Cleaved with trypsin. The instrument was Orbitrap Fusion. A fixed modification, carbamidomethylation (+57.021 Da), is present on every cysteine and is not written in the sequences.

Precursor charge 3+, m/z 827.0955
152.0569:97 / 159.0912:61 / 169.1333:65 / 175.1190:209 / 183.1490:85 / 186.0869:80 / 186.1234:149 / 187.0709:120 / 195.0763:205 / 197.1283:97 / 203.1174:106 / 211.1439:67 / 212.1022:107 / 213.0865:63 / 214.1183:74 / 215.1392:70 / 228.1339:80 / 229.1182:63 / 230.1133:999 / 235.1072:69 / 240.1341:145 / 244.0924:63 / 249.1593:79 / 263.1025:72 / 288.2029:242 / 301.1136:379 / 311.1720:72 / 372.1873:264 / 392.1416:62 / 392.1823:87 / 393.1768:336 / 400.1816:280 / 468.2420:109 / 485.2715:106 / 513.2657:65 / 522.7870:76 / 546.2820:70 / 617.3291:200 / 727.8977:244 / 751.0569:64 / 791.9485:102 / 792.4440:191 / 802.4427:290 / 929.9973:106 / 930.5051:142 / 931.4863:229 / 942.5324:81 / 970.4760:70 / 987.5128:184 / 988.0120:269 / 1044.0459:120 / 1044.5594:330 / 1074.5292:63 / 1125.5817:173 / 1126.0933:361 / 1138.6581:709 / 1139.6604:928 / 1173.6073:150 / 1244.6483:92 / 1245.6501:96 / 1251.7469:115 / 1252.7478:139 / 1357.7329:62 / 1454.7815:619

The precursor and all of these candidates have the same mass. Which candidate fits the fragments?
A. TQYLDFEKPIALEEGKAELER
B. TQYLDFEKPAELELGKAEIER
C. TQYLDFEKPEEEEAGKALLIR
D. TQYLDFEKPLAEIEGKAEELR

Choose D, TQYLDFEKPLAEIEGKAEELR. Counting the matched b and y ions gives 17 for A, 16 for B, 12 for C and 20 for D.

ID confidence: high
Peaks accounted for:
- 175.1190: y1
- 183.1490: int. PL-CO
- 186.1234: int. GK
- 211.1439: int. PL
- 212.1022: b2-H2O
- 213.0865: b2-NH3
- 229.1182: int. LD
- 230.1133: b2
- 235.1072: int. DF-CO
- 263.1025: int. DF
- 288.2029: y2
- 392.1823: int. YLD
- 393.1768: b3
- 522.7870: y9 2+
- 546.2820: y4
- 617.3291: y5
- 727.8977: y13 2+
- 791.9485: y14 2+
- 792.4440: y14 2+ M+1
- 802.4427: y7
- 929.9973: y16 2+
- 930.5051: y16 2+ M+1
- 931.4863: y8
- 987.5128: y17 2+
- 988.0120: y17 2+ M+1
- 1044.0459: y18 2+
- 1044.5594: y9
- 1125.5817: y19 2+
- 1126.0933: y19 2+ M+1
- 1173.6073: y10
- 1244.6483: y11
- 1245.6501: y11 M+1
- 1357.7329: y12
- 1454.7815: y13
Further peaks fit a co-eluting peptide: GENVLPVNVLNDLVR (2+), giving b2 187.0709, b3 301.1136, b4 400.1816, b5 513.2657, y8 942.5324, y10 1138.6581, y11 1251.7469